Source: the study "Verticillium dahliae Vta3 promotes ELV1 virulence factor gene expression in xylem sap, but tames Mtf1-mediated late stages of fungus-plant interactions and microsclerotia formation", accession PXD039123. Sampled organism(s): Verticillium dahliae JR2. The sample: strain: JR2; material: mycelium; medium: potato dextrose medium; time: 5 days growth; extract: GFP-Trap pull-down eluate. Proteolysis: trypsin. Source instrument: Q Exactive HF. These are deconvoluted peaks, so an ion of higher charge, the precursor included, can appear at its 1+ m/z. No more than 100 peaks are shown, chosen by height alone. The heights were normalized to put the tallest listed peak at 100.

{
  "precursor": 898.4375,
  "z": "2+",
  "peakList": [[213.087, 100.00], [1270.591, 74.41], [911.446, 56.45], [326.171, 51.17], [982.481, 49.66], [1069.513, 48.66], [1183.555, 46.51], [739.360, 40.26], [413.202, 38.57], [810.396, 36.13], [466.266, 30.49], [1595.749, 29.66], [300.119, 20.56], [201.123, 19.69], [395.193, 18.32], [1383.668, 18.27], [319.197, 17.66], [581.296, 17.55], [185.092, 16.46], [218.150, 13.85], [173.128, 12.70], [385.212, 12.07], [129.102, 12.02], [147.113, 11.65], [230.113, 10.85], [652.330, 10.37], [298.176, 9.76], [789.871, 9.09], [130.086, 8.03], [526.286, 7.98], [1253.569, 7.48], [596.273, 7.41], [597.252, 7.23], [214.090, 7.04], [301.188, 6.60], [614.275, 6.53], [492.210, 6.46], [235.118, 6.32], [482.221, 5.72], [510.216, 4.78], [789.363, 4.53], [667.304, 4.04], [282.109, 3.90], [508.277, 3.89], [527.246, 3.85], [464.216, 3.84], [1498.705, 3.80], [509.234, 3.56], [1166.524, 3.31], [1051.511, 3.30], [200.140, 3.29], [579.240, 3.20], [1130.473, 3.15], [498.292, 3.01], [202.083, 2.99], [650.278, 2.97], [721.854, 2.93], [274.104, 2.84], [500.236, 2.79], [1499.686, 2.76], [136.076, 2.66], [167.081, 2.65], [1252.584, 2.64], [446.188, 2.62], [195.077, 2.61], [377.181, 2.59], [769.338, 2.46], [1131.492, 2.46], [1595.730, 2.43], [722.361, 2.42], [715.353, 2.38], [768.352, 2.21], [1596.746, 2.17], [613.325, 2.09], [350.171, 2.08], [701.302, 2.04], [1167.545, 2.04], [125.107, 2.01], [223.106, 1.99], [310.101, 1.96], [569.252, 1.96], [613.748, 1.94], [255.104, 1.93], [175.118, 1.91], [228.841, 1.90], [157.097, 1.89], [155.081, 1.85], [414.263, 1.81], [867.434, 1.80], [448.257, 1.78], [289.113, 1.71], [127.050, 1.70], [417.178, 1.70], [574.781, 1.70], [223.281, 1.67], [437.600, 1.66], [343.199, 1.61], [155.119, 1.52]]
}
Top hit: LSPDLSNSATASADFTAK 99%
Modified residues: none | Formula: C76H122N20O30 | Calculated monoisotopic mass: 1794.8636 Da | Backbone bonds with an ion: 16 of 17 | Protein's organism: Verticillium dahliae | Order not shown by the fragments: L1-S2
Fragment annotation:
ion	m/z
y1-H2O	129.102
y1-NH3	130.086
y1	147.113
int. SP-CO	157.097
int. SP-H2O	167.081
a2	173.128
int. SP	185.092
y2-H2O	200.140
b2	201.123
int. SN	202.083
int. PD	213.087
int. PD+i	214.090
y2	218.150
int. ASA	230.113
int. SAD	274.104
int. SPD-H2O	282.109
int. SNS	289.113
b3	298.176
int. SPD	300.119
y3-H2O	301.188
y3	319.197
int. PDL	326.171
b4-H2O	395.193
b4	413.202
y4-H2O	448.257
y4	466.266
a5	498.292
b5-H2O	508.277
b5	526.286
int. PDLSN	527.246
y5	581.296
b6	613.325
int. PDLSNS	614.275
y6	652.330
y7	739.360
y16-NH3^2	789.871
y8	810.396
y9	911.446
y10	982.481
y11-H2O	1051.511
y11	1069.513
y12-NH3	1166.524
y12	1183.555
y13-H2O	1252.584
y13-NH3	1253.569
y13	1270.591
y14	1383.668
y15	1498.705
y16	1595.749
y16+i	1596.746